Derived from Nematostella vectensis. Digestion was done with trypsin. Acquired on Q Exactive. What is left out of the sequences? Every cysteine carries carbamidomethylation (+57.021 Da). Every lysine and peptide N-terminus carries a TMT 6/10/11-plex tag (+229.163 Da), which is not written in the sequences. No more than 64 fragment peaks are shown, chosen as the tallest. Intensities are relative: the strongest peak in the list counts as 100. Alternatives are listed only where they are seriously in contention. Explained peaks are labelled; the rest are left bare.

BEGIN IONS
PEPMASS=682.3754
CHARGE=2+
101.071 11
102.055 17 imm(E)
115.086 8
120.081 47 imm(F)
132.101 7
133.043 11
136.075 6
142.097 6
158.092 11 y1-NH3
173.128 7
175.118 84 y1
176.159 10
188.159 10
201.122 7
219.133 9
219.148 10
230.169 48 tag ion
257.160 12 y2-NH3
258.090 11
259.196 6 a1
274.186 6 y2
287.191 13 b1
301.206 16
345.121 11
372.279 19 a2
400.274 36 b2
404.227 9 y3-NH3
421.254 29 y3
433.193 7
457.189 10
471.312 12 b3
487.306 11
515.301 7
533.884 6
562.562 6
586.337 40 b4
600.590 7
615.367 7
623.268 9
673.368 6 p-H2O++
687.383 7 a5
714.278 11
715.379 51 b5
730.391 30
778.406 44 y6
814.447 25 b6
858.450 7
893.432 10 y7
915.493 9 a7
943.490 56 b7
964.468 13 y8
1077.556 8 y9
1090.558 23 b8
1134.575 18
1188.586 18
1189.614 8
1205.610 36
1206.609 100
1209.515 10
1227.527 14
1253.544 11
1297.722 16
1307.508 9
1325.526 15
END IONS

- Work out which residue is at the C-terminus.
  Arginine, R.

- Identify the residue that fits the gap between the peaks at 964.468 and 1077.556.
  Gap: 113.088 | Match: leucine or isoleucine (L/I) | Residue mass: 113.084

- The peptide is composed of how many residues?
  10 residues.

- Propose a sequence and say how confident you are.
  GLADEVEFVR
Reliability: 0.99
Close rivals: n/a